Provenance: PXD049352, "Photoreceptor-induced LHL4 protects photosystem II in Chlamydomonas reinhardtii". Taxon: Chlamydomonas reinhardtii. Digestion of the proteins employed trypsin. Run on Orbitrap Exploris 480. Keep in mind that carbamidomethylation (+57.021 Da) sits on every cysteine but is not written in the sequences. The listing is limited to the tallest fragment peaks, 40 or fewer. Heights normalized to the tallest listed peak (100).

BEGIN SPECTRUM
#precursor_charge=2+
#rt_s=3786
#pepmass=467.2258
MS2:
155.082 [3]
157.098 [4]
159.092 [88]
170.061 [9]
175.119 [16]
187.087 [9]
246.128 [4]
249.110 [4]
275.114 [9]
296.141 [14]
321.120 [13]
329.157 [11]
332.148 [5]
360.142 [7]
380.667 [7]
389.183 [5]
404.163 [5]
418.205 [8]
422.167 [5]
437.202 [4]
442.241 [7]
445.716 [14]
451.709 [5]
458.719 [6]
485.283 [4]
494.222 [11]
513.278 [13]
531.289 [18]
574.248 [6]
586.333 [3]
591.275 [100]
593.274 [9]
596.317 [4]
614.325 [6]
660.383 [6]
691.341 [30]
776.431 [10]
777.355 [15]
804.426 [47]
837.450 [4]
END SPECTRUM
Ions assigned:
175.119	y1 +R
437.202	y3 +MM
494.222	y4 +G
591.275	y5 +P
296.141	y5^2
777.355	y6 +W
389.183	y6^2
157.098	b2 +GV
574.248	y5-17
380.667	y6-17^2
458.719	precursor-17^2
155.082	int. PG
159.092	immonium W
Candidate peptides:
1. GVWPGMMR (0.99)
Mods: none; Elemental formula: C41H64N12O9S2; Theoretical neutral mass: 932.4361 Da; Share of listed intensity explained: 51%